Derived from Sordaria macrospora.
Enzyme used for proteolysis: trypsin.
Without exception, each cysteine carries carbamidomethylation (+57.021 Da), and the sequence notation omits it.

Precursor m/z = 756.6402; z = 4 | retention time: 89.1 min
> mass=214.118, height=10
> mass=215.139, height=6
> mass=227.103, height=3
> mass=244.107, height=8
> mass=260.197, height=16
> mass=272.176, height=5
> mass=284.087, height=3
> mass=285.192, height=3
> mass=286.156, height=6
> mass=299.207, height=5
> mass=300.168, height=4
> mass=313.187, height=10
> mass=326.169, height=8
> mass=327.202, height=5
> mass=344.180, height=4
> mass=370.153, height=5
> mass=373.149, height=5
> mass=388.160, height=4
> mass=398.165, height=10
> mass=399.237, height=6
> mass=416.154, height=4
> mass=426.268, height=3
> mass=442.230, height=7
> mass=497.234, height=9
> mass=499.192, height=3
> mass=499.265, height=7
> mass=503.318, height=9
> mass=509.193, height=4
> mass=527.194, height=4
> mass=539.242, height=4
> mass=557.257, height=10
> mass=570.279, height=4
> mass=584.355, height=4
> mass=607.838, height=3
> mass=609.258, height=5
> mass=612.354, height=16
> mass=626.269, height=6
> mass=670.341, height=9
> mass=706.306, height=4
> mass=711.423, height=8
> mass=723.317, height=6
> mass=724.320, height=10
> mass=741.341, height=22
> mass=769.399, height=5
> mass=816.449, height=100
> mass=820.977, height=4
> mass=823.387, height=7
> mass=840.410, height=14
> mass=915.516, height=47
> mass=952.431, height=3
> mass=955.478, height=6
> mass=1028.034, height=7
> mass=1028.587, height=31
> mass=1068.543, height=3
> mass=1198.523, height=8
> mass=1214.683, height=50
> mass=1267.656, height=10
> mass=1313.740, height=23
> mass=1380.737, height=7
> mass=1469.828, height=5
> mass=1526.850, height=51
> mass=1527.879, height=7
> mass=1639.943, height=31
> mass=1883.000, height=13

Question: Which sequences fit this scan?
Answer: LTEPEGNVEGDGWIGGVVWLVPTDKDIK - 99%

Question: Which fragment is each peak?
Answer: 214.118: int. NV, 215.139: b2, 227.103: int. EP, 244.107: int. GW, 260.197: y2, 272.176: int. WI-CO, 286.156: int. VW, 300.168: int. WI, 313.187: int. GGVV, 326.169: b3-H2O, 327.202: int. IGGV, 344.180: b3, 398.165: int. PEGN, 399.237: int. VWL, 416.154: int. GDGW, 442.230: int. PTDK, 497.234: int. PEGNV, 503.318: y4, 557.257: int. PTDKD, 570.279: b5, 607.838: y10++, 670.341: int. PTDKDI, 723.317: b7-H2O, 724.320: b7-NH3, 741.341: b7, 816.449: y7, 823.387: b8-NH3, 840.410: b8, 915.516: y8, 952.431: b9-NH3, 1028.034: y19++, 1028.587: y9, 1198.523: b12, 1214.683: y10, 1313.740: y11, 1469.828: y13, 1526.850: y14, 1639.943: y15